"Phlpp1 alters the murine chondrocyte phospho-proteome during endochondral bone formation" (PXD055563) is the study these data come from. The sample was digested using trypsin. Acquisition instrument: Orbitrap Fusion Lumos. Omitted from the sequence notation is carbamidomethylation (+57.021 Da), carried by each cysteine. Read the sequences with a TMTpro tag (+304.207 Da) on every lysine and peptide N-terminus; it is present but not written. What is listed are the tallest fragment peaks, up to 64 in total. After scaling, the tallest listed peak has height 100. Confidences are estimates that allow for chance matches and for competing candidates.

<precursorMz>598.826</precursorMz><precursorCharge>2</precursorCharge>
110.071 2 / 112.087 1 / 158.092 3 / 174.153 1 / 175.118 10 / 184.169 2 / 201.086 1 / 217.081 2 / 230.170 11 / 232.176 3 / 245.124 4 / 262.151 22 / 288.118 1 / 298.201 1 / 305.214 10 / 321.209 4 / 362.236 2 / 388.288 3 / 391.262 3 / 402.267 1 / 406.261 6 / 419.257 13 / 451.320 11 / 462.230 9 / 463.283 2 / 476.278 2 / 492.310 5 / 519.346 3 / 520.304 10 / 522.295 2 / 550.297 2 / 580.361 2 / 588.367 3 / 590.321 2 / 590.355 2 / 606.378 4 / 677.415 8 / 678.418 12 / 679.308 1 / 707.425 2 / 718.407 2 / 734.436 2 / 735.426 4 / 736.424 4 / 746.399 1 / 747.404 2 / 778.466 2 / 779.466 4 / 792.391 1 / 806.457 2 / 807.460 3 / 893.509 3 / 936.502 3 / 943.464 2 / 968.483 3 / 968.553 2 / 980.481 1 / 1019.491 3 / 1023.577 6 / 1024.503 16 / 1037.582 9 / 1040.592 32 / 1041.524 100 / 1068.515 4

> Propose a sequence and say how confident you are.
TISEAESR - 99%

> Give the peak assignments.
262.151 y2, 305.214 cleaved tag, 175.118 y1, 462.230 y4, 406.261 b1, 606.378 b3, 735.426 b4, 245.124 y2-NH3, 158.092 y1-NH3, 519.346 b2, 588.367 b3-H2O, 778.466 a5, 806.457 b5, 707.425 a4, 112.087 imm. R-NH3

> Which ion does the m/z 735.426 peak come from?
m/z 735.426 = b4; the first 4 residues (TISE), charge 1+.